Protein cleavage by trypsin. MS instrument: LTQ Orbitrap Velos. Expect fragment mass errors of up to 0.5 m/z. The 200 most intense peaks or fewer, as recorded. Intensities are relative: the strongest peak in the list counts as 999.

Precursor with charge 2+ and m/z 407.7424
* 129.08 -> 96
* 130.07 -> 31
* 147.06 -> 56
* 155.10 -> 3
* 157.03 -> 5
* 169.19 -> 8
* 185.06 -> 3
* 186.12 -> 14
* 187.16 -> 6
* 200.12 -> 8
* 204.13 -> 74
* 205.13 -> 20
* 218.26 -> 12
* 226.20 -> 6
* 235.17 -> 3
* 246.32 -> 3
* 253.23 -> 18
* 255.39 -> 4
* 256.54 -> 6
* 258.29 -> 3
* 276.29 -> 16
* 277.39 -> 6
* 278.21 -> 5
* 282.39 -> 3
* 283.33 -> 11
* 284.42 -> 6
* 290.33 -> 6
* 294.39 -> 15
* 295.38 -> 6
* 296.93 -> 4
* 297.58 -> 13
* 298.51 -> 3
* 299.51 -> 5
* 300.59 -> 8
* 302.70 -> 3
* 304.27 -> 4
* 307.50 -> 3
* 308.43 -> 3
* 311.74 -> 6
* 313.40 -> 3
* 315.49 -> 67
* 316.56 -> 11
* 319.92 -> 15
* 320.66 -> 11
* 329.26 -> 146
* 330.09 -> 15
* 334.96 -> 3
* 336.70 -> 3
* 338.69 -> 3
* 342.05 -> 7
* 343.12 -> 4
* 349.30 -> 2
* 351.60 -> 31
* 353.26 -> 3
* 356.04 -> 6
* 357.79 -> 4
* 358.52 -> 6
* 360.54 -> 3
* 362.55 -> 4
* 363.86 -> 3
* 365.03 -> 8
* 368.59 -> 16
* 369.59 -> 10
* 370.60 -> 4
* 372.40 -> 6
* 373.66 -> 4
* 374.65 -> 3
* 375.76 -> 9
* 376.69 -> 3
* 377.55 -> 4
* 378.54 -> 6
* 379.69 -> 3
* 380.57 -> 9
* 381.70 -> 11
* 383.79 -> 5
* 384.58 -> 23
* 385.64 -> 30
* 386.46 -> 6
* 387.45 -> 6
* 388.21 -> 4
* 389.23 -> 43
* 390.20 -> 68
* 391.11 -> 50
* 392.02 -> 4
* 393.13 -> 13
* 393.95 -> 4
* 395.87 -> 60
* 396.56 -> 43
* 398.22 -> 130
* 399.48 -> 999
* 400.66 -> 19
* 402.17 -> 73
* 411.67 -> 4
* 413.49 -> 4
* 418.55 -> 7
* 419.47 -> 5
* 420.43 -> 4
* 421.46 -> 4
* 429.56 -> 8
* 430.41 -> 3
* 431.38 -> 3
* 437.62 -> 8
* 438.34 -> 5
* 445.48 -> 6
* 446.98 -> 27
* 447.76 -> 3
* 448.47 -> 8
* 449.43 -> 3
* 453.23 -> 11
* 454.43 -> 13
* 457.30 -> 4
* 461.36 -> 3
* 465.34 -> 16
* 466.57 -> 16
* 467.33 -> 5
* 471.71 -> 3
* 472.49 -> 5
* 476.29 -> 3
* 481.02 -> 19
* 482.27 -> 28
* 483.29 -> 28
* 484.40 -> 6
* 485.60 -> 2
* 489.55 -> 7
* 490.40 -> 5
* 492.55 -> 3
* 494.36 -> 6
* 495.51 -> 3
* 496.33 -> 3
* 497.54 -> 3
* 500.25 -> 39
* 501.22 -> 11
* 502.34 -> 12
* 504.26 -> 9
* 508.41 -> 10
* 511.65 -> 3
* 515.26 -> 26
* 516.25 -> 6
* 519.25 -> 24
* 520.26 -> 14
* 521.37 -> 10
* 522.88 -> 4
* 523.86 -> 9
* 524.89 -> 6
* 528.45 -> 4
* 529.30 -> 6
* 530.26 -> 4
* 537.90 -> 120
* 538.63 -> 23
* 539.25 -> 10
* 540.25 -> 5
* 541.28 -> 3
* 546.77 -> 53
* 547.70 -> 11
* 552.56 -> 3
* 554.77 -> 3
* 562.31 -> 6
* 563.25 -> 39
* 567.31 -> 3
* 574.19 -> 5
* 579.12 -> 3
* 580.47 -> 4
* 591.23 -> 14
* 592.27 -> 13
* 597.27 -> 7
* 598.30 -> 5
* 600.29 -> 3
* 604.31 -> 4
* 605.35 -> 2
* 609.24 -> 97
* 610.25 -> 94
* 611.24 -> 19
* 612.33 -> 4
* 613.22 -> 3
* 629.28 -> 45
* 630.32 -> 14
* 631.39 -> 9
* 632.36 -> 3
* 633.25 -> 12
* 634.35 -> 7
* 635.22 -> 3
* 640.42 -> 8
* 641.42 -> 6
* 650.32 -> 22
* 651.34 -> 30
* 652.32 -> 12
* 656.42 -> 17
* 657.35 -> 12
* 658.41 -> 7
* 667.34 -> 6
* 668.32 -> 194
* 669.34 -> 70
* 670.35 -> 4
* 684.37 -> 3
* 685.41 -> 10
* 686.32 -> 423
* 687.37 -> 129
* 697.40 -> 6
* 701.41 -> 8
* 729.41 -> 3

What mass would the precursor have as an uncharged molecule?
813.470 Da, obtained as 2 × (m/z − 1.00728).

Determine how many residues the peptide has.
8 residues long.

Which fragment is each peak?
129.08: y1-H2O, 147.06: y1, 402.17: y4, 482.27: b5-H2O, 500.25: b5, 501.22: b5 iso1, 515.26: y5, 516.25: y5 iso1, 629.28: y6, 630.32: y6 iso1, 650.32: b7-H2O, 651.34: b7-NH3, 652.32: b7-NH3 iso1, 668.32: b7, 686.32: y7, 687.37: y7 iso1

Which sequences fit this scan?
* KGNLSPAK: 0.99